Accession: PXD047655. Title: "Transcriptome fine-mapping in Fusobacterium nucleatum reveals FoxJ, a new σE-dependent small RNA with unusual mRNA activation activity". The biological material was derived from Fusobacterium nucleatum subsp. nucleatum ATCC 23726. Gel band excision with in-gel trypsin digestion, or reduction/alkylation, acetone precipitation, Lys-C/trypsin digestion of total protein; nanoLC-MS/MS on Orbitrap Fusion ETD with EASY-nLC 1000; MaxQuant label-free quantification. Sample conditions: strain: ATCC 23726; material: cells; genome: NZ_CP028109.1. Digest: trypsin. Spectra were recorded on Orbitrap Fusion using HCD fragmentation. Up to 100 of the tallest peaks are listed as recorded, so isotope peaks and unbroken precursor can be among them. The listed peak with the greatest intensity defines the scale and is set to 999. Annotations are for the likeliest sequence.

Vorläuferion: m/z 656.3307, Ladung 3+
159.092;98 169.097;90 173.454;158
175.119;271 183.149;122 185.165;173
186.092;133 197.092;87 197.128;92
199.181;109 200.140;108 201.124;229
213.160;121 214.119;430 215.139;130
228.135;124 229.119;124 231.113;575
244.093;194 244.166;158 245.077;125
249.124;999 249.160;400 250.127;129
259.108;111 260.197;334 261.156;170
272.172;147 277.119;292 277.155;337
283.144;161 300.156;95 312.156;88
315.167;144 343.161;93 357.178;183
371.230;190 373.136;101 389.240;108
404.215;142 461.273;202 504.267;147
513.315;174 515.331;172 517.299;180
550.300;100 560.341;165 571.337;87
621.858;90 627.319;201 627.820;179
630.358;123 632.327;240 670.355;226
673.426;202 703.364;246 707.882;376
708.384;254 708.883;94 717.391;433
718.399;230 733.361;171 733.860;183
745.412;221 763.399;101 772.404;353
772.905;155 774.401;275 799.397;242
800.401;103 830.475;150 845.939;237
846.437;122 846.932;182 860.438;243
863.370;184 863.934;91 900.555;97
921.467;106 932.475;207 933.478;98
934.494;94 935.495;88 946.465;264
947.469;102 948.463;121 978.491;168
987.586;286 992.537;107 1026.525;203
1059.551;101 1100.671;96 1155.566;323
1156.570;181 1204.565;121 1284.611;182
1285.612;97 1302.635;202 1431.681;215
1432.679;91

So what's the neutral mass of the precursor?
Computed: 1965.970 Da. Method: (m/z − 1.00728) × 3.

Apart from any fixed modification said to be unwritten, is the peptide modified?
No, none to report.

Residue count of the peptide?
It has 16 residues.

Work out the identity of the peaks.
{"260.197": "y2", "389.240": "y3", "504.267": "y4", "632.327": "y5", "745.412": "y6", "860.438": "y7", "621.858": "y10++", "707.882": "y12++", "772.404": "y13++", "845.939": "y14++", "277.119": "b2", "371.230": "y3-H2O", "763.399": "y13-H2O++", "259.108": "b2-H2O", "863.370": "b7-H2O", "1204.565": "b10-H2O", "249.124": "a2", "357.178": "int DLQ", "373.136": "int QDE", "250.127": "a2 isotope", "708.384": "y12++ isotope", "708.883": "y12++ 2nd isotope", "772.905": "y13++ isotope", "846.437": "y14++ isotope", "846.932": "y14++ 2nd isotope"}

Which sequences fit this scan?
EFFEGDRLIDLQDEIK, 99%